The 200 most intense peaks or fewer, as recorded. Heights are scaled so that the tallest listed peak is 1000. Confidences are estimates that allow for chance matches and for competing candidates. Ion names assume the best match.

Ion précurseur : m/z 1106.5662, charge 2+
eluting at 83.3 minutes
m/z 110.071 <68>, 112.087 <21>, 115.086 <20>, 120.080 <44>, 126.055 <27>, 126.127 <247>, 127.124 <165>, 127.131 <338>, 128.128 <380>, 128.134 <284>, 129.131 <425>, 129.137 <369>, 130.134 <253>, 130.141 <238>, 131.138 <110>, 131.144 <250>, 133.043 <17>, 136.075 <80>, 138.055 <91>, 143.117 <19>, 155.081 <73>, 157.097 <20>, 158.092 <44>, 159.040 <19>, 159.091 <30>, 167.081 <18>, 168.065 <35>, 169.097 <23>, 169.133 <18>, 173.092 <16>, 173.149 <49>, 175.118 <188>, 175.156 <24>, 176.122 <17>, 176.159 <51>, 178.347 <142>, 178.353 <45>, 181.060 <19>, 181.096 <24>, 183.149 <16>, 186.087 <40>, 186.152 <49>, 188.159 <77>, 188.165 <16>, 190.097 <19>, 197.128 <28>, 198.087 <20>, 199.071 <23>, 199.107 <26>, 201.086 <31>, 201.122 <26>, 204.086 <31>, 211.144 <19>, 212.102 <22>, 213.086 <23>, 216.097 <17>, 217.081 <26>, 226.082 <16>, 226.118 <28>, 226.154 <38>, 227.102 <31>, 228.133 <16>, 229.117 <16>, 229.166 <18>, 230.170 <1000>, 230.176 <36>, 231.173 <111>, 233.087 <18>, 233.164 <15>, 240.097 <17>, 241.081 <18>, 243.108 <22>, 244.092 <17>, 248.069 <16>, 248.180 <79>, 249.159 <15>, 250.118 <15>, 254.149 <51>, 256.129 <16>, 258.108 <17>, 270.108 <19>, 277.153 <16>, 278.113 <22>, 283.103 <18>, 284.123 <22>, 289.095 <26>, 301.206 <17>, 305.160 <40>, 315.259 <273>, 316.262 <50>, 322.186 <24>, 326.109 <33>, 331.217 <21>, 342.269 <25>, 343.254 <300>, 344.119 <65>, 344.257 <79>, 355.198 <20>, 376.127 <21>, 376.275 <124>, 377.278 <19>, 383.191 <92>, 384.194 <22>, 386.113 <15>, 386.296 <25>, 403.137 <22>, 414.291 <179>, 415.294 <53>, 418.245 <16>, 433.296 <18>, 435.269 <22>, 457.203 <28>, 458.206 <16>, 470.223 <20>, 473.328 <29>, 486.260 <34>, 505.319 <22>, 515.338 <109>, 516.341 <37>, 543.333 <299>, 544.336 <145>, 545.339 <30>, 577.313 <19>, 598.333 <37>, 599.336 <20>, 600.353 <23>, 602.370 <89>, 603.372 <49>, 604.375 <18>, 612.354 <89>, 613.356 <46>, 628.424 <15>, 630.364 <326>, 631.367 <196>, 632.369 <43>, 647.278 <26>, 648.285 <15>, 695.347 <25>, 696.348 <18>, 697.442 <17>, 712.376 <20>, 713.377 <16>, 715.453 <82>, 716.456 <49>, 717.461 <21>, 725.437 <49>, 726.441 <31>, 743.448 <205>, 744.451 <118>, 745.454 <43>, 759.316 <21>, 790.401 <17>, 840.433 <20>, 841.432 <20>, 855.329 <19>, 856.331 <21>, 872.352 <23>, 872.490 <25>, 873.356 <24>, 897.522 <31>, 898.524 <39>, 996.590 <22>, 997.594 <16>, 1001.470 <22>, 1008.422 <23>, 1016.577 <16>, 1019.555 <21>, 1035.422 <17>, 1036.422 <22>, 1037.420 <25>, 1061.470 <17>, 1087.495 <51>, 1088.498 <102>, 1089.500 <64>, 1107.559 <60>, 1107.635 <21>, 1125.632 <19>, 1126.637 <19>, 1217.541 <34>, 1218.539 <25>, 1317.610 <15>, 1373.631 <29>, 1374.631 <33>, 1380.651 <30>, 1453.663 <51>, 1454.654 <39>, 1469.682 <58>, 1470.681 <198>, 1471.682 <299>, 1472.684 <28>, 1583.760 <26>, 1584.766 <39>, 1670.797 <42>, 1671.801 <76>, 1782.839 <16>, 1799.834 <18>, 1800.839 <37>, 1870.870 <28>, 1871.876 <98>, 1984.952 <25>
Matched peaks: 175.118 y_1, 322.186 y_2, 435.269 y_3, 598.333 y_4, 712.376 y_5, 840.433 y_6, 1087.495 y_8, 1469.682 y_12, 343.254 b_1, 414.291 b_2, 543.333 b_3, 630.364 b_4, 743.448 b_5, 897.522 b_7, 996.590 b_8, 1125.632 b_9, 158.092 y_1-NH3, 305.160 y_2-NH3, 418.245 y_3-NH3, 695.347 y_5-NH3, 612.354 b_4-H2O, 725.437 b_5-H2O, 315.259 a_1, 386.296 a_2, 515.338 a_3, 602.370 a_4, 715.453 a_5, 254.149 int(PGV), 355.198 int(SLPG), 376.127 int(SC(+57.02)Q), 383.191 int(PGVE), 403.137 int(C(+57.02)QN), 470.223 int(PGVES), 112.087 imm. R-NH3, 120.080 imm. F, 133.043 imm. C(cam), 136.075 imm. Y, 230.170 tag ion, 126.127 reporter ion, 127.124 reporter ion, 127.131 reporter ion, 128.128 reporter ion, 128.134 reporter ion, 129.131 reporter ion, 129.137 reporter ion, 130.134 reporter ion, 130.141 reporter ion, 131.138 reporter ion, 131.144 reporter ion, 176.122 y_1 isotope, 231.173 tag ion isotope, 316.262 a_1 isotope, 344.257 b_1 isotope, 384.194 int(PGVE) isotope, 415.294 b_2 isotope, 516.341 a_3 isotope, 544.336 b_3 isotope, 545.339 b_3 2nd isotope, 599.336 y_4 isotope, 603.372 a_4 isotope, 604.375 a_4 2nd isotope, 613.356 b_4-H2O isotope, 631.367 b_4 isotope, 632.369 b_4 2nd isotope, 696.348 y_5-NH3 isotope, 713.377 y_5 isotope, 716.456 a_5 isotope, 717.461 a_5 2nd isotope, 726.441 b_5-H2O isotope, 744.451 b_5 isotope, 745.454 b_5 2nd isotope, 841.432 y_6 isotope, 997.594 b_8 isotope, 1126.637 b_9 isotope
Best match: (+229.16)-IAESLPGVESC(+57.02)QNYLFR
ID confidence: secure, 99%
Error: -0.8 ppm | Share of listed intensity explained: 66% | Cleavages seen: 14 of 16 | Observed mass: 2211.118 Da | Order not shown by the fragments: P6-G7, S10-C11

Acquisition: The study's record names Homo sapiens and Mus musculus. Experimental condition: material: patient-derived xenograft tumor; clinical group: ER-positive breast cancer; fraction: 05. Protease for the digest: trypsin. Mass spectrometer LTQ Orbitrap, fragmentation HCD.